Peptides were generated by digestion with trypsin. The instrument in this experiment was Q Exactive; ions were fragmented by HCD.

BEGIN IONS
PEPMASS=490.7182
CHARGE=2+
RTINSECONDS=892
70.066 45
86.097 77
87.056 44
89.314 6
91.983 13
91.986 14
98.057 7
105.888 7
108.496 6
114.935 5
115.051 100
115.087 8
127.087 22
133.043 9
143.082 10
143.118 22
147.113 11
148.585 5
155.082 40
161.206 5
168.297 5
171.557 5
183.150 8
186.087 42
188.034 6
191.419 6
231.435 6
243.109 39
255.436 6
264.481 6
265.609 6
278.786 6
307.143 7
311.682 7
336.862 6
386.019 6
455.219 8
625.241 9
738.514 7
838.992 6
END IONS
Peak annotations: y(1) +K = 147.113, y(2) +C[+57.0215] = 307.143, y(5) +SAC[+57.0215] = 625.241, b(1) +[+43.0058]-A = 115.051, b(2) +A = 186.087, b(3) +G = 243.109, a(1) = 87.056, imm. L/I = 86.097, imm. C(cam) = 133.043
Call: [+43.0058]-AAGLSAC[+57.0215]C[+57.0215]K
P(correct): 0.85
Modifications: carbamylation on the N-terminus, carbamidomethylation on C7 and carbamidomethylation on C8
Explained intensity: 52%
Backbone bonds with an ion: 6 of 8
Neutral mass: 979.422 Da
Order not shown by the fragments: S5-C7